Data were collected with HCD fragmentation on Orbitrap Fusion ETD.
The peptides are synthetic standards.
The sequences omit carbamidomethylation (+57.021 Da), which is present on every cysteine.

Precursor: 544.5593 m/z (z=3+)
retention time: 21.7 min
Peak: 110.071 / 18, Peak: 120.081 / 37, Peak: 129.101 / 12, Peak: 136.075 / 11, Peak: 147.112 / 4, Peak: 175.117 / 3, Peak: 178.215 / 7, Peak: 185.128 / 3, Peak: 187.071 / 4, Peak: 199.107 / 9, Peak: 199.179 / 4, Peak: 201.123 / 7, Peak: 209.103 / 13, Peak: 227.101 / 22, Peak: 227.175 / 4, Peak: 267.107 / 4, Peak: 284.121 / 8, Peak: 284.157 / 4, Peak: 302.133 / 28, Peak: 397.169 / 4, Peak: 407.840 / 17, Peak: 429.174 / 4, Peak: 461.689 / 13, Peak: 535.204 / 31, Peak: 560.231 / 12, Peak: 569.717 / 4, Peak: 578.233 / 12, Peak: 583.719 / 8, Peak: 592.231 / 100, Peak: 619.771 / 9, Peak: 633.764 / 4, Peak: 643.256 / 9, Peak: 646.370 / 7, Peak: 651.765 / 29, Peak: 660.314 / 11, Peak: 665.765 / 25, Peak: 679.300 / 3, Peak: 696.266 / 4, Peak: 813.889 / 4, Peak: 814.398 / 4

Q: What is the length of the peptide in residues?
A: 13 residues.

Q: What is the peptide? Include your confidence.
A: HEQFHNEM[Oxidation]NFPEG
ID confidence: 0.90

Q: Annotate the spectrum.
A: 110.071 (Imm-H), 120.081 (Imm-F), 187.071 (y2-H2O), 199.107 (PE-CO internal), 227.101 (PE internal), 267.107 (b2), 284.121 (y3-H2O), 302.133 (y3), 397.169 (b6^2), 461.689 (b7^2), 535.204 (b8^2), 583.719 (b9-NH3^2), 592.231 (b9^2), 665.765 (b10^2), 679.300 (b5)

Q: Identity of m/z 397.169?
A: At m/z 397.169: b6^2, corresponding to the first 6 residues (HEQFHN), charge 2+.

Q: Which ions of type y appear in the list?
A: y3.

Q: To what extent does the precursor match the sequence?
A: Computed m/z 544.5563, giving +5.5 ppm error.

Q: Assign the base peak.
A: Assignment for m/z 592.231: b9^2, i.e. the first 9 residues (HEQFHNEMN), charge 2+.